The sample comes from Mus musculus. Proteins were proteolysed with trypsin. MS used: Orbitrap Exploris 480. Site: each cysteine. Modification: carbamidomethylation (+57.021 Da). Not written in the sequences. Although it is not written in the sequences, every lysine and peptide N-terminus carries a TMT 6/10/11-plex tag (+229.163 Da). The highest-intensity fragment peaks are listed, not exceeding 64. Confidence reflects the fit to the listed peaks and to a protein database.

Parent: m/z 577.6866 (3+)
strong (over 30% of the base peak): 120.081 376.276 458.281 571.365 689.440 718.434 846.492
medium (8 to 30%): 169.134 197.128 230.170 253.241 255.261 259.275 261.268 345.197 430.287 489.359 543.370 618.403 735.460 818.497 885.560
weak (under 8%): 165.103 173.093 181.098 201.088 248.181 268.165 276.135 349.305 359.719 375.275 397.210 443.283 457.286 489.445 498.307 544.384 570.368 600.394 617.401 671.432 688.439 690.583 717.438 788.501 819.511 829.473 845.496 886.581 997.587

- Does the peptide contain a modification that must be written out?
  Negative.

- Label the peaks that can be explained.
  y1 +K 376.276, y2 +L 489.359, y3 +E 618.403, y4 +A 689.440, y5 +V 788.501, y6 +P 885.560, y6^2 443.283, b1 +D 345.197, b2 +L 458.281, b3 +L 571.365, b4 +F 718.434, b5 +Q 846.492, y3-H2O 600.394, y4-H2O 671.432, y7-H2O^2 498.307, b5-NH3 829.473, a2 430.287, a3 543.370, a5 818.497, int. PV-CO 169.134, int. AE-CO 173.093, int. PV 197.128, int. AE 201.088, int. PVA 268.165, int. FQ 276.135, int. PVAE 397.210, imm F 120.081, tag ion 230.170

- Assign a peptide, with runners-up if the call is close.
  {"DLLFQPVAELK": "confident"}

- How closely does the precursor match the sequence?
  From the calculated m/z, 577.6867, an error of -0.2 ppm follows.

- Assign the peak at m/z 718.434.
  What appears at m/z 718.434 is b4, namely the first 4 residues (DLLF), charge 1+.